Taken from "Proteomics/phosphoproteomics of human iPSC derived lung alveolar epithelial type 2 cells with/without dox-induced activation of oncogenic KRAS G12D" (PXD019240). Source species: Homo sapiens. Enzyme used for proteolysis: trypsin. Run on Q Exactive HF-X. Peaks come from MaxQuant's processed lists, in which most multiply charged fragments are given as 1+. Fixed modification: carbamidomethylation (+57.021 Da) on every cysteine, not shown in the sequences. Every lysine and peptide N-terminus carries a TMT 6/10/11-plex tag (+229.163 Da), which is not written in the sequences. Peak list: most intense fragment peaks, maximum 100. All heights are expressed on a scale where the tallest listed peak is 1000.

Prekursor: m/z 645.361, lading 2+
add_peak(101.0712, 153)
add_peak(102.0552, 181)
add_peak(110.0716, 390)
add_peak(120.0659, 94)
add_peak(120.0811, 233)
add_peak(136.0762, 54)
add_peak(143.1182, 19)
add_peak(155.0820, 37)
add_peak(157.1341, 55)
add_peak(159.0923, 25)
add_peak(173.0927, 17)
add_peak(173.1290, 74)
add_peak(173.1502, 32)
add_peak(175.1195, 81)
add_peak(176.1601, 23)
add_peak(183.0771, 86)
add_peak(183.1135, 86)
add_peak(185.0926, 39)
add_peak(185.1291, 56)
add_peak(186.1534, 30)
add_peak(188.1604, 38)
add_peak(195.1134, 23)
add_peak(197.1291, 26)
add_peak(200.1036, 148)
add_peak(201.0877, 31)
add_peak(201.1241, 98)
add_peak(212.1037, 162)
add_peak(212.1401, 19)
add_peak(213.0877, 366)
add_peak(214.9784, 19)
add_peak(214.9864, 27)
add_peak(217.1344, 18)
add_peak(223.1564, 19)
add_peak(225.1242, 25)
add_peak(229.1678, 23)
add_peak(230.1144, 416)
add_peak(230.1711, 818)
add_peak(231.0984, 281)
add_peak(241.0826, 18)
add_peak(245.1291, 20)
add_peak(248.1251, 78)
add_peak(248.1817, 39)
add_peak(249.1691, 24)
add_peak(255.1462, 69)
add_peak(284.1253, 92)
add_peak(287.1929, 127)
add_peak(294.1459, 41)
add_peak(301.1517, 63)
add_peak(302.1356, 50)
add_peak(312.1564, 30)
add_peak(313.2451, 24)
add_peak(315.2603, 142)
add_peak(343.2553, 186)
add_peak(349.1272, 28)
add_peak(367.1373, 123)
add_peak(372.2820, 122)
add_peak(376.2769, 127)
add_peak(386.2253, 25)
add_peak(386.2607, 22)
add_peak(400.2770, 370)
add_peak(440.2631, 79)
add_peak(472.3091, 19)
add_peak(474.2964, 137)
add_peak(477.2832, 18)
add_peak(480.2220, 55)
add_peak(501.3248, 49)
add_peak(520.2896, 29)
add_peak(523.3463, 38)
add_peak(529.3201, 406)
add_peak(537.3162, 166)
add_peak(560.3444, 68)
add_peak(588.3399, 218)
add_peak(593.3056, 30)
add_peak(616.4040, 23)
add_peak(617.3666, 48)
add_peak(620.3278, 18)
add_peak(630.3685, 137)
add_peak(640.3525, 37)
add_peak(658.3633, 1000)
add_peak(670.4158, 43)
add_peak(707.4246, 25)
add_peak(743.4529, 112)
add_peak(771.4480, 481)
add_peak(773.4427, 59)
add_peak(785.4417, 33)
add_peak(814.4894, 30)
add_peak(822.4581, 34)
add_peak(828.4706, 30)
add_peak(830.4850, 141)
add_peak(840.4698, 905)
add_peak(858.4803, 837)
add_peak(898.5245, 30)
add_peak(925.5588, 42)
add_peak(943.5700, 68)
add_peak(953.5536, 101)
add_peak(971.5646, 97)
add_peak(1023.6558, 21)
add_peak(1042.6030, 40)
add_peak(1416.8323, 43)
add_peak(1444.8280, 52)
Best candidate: GLEELSLAQT
Confidence: firm, 99%
PTMs: only the fixed ones
Formula: C53[13C]4H97N12[15N]O20
From protein: H(+)/Cl(-) exchange transporter 7 (CLCN7, P51798)
Residues: 796-805
Observed mass: 1288.707 Da
Stretches of unproven order: none
Matched peaks: y1 (120.0659), y2 (248.1251), b1 (287.1929), b2 (400.2770), b3 (529.3201), b4 (658.3633), b5 (771.4480), b6 (858.4803), b7 (971.5646), b8 (1042.6030), y1-H2O (102.0552), y2-H2O (230.1144), y2-NH3 (231.0984), y3-H2O (301.1517), y3-NH3 (302.1356), b4-H2O (640.3525), b6-H2O (840.4698), b7-H2O (953.5536), a2 (372.2820), a3 (501.3248), a4 (630.3685), a5 (743.4529), a6 (830.4850), a7 (943.5700), internal LA-CO (157.1341), internal LS-CO (173.1290), internal LS-H2O (183.1135), internal LA (185.1291), internal AQ (200.1036), internal LS (201.1241), imm Q (101.0712), intact tag (230.1711)